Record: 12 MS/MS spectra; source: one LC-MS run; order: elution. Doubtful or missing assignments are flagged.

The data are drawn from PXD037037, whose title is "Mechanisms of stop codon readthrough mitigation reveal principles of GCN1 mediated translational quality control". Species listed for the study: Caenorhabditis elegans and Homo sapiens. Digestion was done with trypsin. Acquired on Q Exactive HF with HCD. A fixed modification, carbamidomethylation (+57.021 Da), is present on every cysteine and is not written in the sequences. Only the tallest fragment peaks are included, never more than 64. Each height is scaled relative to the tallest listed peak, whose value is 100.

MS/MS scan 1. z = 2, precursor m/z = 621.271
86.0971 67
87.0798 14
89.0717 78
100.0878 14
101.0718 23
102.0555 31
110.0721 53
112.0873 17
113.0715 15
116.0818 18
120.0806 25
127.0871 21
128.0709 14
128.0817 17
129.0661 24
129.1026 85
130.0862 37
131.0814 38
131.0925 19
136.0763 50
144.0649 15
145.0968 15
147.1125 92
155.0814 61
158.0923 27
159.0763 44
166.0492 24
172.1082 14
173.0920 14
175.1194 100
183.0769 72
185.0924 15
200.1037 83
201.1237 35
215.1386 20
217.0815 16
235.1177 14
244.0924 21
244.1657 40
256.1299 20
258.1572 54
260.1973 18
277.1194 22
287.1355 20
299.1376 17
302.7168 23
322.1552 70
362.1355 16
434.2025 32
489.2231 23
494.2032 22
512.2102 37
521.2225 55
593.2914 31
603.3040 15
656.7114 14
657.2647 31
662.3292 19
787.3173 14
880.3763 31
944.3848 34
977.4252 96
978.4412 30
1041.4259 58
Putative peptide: AQPGTEYGDM(ox)R via the M+1 peak (0.99)
Labelled peaks:
mz,ion
175.1194,y1
322.1552,y2
494.2032,y4
657.2647,y5
944.3848,y8
1041.4259,y9
521.2225,y9++
200.1037,b2
158.0923,y1-NH3
258.1572,y2-CH4SO
880.3763,y8-CH4SO
489.2231,y9-CH4SO++
512.2102,y9-H2O++
183.0769,b2-NH3
787.3173,b8-NH3
172.1082,a2
256.1299,int PGT
101.0718,immonium Q
102.0555,immonium E
112.0873,immonium R-NH3
136.0763,immonium Y

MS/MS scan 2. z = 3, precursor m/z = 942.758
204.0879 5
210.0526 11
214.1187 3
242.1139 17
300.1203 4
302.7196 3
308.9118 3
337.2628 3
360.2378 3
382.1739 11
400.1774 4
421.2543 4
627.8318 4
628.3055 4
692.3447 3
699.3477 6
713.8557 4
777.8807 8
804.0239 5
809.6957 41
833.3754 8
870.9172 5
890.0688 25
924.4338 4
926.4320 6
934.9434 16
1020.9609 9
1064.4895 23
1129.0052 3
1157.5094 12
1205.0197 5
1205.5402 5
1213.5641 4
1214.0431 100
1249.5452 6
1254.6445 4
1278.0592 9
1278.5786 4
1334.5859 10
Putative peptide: GTP(ox)GAP(ox)GESGDQGEQGDRGATGIAGPP(ox)GER (0.70); alternatively anything else (0.30)
Labelled peaks:
mz,ion
628.3055,y6
699.3477,y7
1254.6445,y13
627.8318,y13++
713.8557,y15++
777.8807,y16++
870.9172,y18++
934.9434,y19++
1020.9609,y21++
1064.4895,y22++
1129.0052,y23++
1157.5094,y24++
1214.0431,y25++
1249.5452,y26++
1278.0592,y27++
1334.5859,y28++
890.0688,y28+++
400.1774,b5
926.4320,y19-NH3++
1205.0197,y25-H2O++
1205.5402,y25-NH3++
382.1739,b5-H2O
242.1139,int P(ox)GA
300.1203,int P(ox)GE

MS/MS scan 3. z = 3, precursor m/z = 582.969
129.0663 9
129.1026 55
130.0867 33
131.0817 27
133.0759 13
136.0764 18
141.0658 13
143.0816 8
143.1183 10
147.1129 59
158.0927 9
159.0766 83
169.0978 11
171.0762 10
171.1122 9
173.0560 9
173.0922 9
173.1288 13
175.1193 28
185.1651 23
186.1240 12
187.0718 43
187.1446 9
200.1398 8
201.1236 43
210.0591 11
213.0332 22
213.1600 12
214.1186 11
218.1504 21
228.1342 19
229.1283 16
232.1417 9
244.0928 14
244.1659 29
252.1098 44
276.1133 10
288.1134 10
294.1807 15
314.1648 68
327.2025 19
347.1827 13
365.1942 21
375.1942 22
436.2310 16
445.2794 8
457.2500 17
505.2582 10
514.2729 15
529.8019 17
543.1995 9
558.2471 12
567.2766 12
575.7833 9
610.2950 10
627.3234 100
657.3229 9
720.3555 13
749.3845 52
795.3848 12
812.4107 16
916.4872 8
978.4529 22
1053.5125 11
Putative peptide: VINVNGPP(ox)GAGGAP(ox)GPQGR (0.70); alternatively anything else (0.30)
Labelled peaks:
mz,ion
175.1193,y1
232.1417,y2
457.2500,y4
229.1283,y4++
514.2729,y5
627.3234,y6
314.1648,y6++
812.4107,y9
1053.5125,y12
575.7833,y13++
213.1600,b2
327.2025,b3
158.0927,y1-NH3
610.2950,y6-NH3
795.3848,y9-NH3
567.2766,y13-NH3++
185.1651,a2

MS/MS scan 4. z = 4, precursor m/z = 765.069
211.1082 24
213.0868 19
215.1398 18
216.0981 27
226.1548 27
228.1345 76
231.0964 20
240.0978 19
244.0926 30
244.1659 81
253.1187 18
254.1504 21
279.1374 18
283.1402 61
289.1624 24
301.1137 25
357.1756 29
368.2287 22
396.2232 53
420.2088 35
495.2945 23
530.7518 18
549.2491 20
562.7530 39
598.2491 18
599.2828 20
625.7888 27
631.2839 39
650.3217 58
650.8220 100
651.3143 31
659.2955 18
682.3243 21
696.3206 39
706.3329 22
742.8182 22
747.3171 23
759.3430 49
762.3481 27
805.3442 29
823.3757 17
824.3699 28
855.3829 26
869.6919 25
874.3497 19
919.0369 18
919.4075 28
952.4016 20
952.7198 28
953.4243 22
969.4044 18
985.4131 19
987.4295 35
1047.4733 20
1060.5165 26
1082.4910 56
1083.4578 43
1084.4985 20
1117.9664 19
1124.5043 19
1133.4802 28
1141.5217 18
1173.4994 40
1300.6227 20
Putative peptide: SNTEETCHQEMADYVHHLDHCAM(ox)PK via the M+1 peak (0.80); alternatively SNTEETCHQEMADYVHHLDH(ox)CAMPK via the M+1 peak (0.10)
Labelled peaks for the first candidate:
mz,ion
244.1659,y2
874.3497,y7
987.4295,y8
1124.5043,y9
562.7530,y9++
631.2839,y10++
762.3481,y12++
855.3829,y14++
985.4131,y16++
1117.9664,y18++
952.4016,y23+++
226.1548,y2-H2O
530.7518,y9-CH4SO++
599.2828,y10-CH4SO++
823.3757,y14-CH4SO++
953.4243,y16-CH4SO++
1083.4578,b18-NH3++

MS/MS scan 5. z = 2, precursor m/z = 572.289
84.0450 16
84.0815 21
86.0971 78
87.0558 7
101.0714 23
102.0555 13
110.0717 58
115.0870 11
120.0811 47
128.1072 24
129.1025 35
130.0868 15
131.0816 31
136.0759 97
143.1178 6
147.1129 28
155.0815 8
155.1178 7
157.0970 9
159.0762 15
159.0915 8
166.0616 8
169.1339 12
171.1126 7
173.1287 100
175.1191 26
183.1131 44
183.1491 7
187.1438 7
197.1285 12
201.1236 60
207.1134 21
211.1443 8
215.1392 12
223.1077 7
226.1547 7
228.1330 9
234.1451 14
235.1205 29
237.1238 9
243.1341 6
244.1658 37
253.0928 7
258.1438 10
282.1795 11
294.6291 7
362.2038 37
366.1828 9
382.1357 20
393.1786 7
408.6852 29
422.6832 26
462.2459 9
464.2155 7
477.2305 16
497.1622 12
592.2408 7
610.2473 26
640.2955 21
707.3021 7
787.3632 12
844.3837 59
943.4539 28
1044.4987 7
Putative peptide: VTVGFYN(deam)GASK (0.99)
Labelled peaks:
mz,ion
147.1129,y1
234.1451,y2
362.2038,y4
477.2305,y5
640.2955,y6
787.3632,y7
844.3837,y8
943.4539,y9
1044.4987,y10
201.1236,b2
129.1025,y1-H2O
130.0868,y1-NH3
183.1131,b2-H2O
282.1795,b3-H2O
173.1287,a2
131.0816,int AS-CO
157.0970,int VG
159.0762,int AS
258.1438,int TVG
84.0815,immonium K-NH3
120.0811,immonium F
136.0759,immonium Y

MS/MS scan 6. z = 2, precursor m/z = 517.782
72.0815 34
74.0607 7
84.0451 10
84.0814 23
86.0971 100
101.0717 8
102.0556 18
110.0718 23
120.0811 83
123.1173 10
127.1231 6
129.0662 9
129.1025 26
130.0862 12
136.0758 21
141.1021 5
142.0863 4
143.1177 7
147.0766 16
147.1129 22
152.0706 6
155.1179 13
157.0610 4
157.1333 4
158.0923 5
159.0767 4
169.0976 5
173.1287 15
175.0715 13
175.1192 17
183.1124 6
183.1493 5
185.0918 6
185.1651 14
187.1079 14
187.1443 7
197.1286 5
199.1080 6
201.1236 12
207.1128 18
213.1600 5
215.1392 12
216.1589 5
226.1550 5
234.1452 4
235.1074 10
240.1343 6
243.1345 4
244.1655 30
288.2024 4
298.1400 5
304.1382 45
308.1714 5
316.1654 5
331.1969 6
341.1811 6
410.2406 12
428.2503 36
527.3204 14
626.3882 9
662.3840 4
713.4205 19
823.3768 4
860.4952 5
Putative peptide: SSFSVVPSPK (0.99)
Labelled peaks:
mz,ion
147.1129,y1
244.1655,y2
331.1969,y3
428.2503,y4
527.3204,y5
626.3882,y6
713.4205,y7
860.4952,y8
175.0715,b2
129.1025,y1-H2O
130.0862,y1-NH3
226.1550,y2-H2O
410.2406,y4-H2O
157.0610,b2-H2O
147.0766,a2
72.0815,immonium V
84.0814,immonium K-NH3
120.0811,immonium F

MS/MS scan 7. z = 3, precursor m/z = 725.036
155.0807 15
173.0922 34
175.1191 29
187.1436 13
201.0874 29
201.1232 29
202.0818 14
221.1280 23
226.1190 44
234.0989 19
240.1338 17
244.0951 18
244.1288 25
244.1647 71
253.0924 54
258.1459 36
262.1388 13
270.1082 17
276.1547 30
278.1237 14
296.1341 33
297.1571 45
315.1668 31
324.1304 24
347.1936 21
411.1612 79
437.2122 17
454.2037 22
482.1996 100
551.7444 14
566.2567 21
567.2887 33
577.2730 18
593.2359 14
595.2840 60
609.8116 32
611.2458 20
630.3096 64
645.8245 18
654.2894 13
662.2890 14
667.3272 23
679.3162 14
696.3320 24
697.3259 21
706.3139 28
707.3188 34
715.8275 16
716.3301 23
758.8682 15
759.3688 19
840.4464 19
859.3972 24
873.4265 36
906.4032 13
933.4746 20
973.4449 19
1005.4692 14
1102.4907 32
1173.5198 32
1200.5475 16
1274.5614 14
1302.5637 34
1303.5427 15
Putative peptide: AATAIGATPEHGANAPLPGDVDK (0.90)
Labelled peaks:
mz,ion
262.1388,y2
630.3096,y6
840.4464,y8
645.8245,y13++
758.8682,y15++
873.4265,y18++
244.1288,b3
315.1668,b4
667.3272,b15++
226.1190,b3-H2O
297.1571,b4-H2O
1005.4692,b22-NH3++
759.3688,y15++ M+1

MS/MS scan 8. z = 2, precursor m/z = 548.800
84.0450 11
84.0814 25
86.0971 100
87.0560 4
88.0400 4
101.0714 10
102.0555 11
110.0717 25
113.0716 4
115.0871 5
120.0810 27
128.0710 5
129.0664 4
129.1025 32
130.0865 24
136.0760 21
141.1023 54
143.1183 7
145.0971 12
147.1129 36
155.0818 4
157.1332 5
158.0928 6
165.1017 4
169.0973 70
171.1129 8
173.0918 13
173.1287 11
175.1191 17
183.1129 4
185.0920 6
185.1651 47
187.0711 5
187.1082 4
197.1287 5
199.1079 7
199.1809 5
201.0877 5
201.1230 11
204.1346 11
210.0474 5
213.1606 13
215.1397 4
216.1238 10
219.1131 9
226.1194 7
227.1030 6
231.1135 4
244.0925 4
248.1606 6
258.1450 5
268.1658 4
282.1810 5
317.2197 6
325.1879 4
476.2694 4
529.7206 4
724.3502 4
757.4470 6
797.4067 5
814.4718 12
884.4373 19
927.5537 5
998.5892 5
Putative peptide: VLSSSFSLEK (0.70); alternatively anything else (0.30)
Labelled peaks:
mz,ion
147.1129,y1
476.2694,y4
797.4067,y7
884.4373,y8
213.1606,b2
129.1025,y1-H2O
130.0865,y1-NH3
258.1450,y2-H2O
282.1810,b3-H2O
185.1651,a2
84.0450,immonium E-H2O
84.0814,immonium K-NH3
86.0971,immonium L/I
102.0555,immonium E
120.0810,immonium F

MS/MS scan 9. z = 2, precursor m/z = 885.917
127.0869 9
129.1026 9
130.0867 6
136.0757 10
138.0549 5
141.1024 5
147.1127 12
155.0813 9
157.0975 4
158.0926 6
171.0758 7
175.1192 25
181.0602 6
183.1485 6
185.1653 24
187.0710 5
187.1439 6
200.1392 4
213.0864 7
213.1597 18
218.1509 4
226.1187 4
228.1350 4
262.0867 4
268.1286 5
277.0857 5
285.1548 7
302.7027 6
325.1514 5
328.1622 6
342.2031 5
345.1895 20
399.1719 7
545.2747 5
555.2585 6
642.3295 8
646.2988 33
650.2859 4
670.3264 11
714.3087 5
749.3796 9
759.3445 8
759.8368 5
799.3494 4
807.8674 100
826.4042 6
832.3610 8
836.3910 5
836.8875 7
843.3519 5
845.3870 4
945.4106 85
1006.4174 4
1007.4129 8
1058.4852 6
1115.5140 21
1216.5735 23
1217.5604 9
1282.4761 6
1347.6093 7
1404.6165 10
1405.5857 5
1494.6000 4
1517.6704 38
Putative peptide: VGPP(ox)GMTGLP(ox)GEP(ox)GMP(ox)GR (0.55); alternatively VGPP(ox)GMTGLP(ox)GEPGM(ox)P(ox)GR (0.20); alternatively anything else (0.25)
Labelled peaks for the first candidate:
mz,ion
175.1192,y1
345.1895,y3
646.2988,y6
832.3610,y8
945.4106,y9
1058.4852,y10
1115.5140,y11
1216.5735,y12
1347.6093,y13
1404.6165,y14
1517.6704,y15
759.3445,y15++
807.8674,y16++
836.3910,y17++
157.0975,b2
555.2585,b6
826.4042,b9
158.0926,y1-NH3
328.1622,y3-NH3
799.3494,y16-NH3++
129.1026,a2
127.0869,int GP-CO
155.0813,int GP
171.0758,int P(ox)G
187.0710,int GE
268.1286,int GPP(ox)
325.1514,int GPP(ox)G
399.1719,int PP(ox)GM
836.8875,y17++ M+1

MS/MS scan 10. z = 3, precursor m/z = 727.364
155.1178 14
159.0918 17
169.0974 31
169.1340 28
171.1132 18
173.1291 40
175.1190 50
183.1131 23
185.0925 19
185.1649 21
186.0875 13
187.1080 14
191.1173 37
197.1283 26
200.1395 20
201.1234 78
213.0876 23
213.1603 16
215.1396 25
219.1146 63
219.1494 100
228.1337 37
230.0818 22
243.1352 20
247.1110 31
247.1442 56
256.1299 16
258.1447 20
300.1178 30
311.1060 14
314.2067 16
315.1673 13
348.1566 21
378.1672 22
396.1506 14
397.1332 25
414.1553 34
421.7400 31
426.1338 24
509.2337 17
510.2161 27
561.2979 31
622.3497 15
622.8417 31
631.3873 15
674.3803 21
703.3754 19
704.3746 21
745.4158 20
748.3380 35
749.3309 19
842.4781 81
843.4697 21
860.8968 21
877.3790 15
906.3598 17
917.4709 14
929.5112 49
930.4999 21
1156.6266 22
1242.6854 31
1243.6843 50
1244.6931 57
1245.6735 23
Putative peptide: M(ox)VTEMGSATVGGISPALSANAAK via the M+1 peak (0.85); alternatively anything else (0.15)
Labelled peaks:
mz,ion
561.2979,y6
674.3803,y7
745.4158,y8
842.4781,y9
421.7400,y9++
929.5112,y10
1156.6266,y13
247.1110,b2
348.1566,b3
200.1395,y2-H2O
201.1234,y2-NH3
183.1131,b2-CH4SO
906.3598,b9-H2O
219.1146,a2
228.1337,int GGI
256.1299,int SPA
258.1447,int TVG
315.1673,int TVGG

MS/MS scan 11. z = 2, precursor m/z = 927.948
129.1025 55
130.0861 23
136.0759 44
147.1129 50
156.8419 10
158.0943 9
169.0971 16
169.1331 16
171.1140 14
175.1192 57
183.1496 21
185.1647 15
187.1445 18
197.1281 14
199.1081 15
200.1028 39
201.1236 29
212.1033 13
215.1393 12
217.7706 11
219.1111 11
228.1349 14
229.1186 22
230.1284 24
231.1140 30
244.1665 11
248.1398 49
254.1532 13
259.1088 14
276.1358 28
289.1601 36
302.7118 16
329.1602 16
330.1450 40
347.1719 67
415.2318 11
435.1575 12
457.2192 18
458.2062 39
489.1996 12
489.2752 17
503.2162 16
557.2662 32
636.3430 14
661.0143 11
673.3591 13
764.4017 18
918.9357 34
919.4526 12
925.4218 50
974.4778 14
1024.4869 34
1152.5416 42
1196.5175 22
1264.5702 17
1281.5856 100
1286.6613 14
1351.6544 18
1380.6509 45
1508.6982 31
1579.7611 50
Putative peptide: QFAQVEQVCQ(deam)FTVNR (0.98)
Labelled peaks:
mz,ion
175.1192,y1
289.1601,y2
489.2752,y4
636.3430,y5
925.4218,y7
1024.4869,y8
1152.5416,y9
1281.5856,y10
1380.6509,y11
1508.6982,y12
1579.7611,y13
276.1358,b2
347.1719,b3
158.0943,y1-NH3
1264.5702,y10-NH3
259.1088,b2-NH3
329.1602,b3-H2O
330.1450,b3-NH3
457.2192,b4-H2O
458.2062,b4-NH3
557.2662,b5-NH3
248.1398,a2
918.9357,parent-H2O++
200.1028,int AQ
201.1236,int TV
219.1111,int FA
228.1349,int QV
229.1186,int VE

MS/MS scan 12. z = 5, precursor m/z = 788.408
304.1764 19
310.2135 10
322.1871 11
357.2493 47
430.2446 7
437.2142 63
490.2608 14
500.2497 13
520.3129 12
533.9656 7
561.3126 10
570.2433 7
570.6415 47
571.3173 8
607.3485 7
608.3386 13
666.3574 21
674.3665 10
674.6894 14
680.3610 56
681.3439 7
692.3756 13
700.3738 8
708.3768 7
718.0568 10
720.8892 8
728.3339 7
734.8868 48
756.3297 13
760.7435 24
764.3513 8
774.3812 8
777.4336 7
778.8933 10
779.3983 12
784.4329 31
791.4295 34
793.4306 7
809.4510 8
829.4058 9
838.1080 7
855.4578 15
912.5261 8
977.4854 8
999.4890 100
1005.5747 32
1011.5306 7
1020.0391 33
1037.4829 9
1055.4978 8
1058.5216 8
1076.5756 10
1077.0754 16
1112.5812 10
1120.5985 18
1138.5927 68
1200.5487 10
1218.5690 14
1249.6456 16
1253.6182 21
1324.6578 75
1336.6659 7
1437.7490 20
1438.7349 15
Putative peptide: TRLQAVDDRYIHLQLTDIQYSASHIPQSEQWPK via the M+1 peak (0.85); alternatively anything else (0.15)
Labelled peaks:
mz,ion
430.2446,y3
774.3812,y6
999.4890,y8
500.2497,y8++
1112.5812,y9
1249.6456,y10
1336.6659,y11
829.4058,y14++
784.4329,b7
666.3574,b11++
734.8868,b12++
490.2608,b12+++
791.4295,b13++
855.4578,b14++
570.6415,b14+++
608.3386,b15+++
1020.0391,b17++
680.3610,b17+++
1076.5756,b18++
718.0568,b18+++
760.7435,b19+++
1011.5306,b17-NH3++
756.3297,int PQSEQW
1077.0754,b18++ M+1